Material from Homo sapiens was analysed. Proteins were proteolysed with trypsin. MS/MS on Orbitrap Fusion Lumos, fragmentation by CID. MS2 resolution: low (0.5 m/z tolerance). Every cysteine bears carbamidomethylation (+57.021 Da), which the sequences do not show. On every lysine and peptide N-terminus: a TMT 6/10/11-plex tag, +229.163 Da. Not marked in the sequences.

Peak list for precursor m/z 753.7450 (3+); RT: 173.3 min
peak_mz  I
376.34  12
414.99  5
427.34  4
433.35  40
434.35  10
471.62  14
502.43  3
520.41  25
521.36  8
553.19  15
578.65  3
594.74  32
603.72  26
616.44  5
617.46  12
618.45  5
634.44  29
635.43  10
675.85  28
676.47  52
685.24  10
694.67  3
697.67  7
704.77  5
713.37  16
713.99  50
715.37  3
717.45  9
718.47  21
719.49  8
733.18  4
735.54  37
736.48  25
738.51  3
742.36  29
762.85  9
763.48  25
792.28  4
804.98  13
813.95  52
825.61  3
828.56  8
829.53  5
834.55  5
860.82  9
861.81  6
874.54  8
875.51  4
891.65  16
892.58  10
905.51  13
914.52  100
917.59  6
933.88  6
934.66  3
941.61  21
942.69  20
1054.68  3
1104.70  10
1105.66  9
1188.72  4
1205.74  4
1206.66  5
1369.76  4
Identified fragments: 433.35: y2; 735.54: y5; 634.44: y4; 675.85: b9-H2O++; 603.72: b8++; 520.41: y3; 718.47: y5-NH3; 941.61: b6; 713.37: b10++; 891.65: y7; 376.34: y1; 617.46: y4-NH3; 1104.70: b7; 635.43: y4 13C; 892.58: y7 13C; 685.24: b9++; 434.35: y2 13C; 717.45: y5-H2O; 762.85: b11++; 1105.66: b7 13C; 874.54: y7-NH3; 719.49: y5-NH3 13C; 828.56: b5; 521.36: y3 13C; 834.55: y6; 616.44: y4-H2O; 829.53: b5 13C; 618.45: y4-NH3 13C; 875.51: y7-NH3 13C; 1205.74: b8; 1188.72: b8-NH3; 502.43: y3-H2O; 578.65: y9++; 715.37: b4; 1054.68: y8
Sequence: GQNWLIYTYGVTNSGK (confidence 99%)
Modifications: only the fixed ones
Formula: C98[13C]8H161N23[15N]2O29
Calculated mass: 2258.2101 Da
Explained intensity: 46%
From protein: Kinesin-like protein KIF20A (KIF20A, O95235)
Location: 151-166
Species: Homo sapiens
Order not shown by the fragments: G1-W4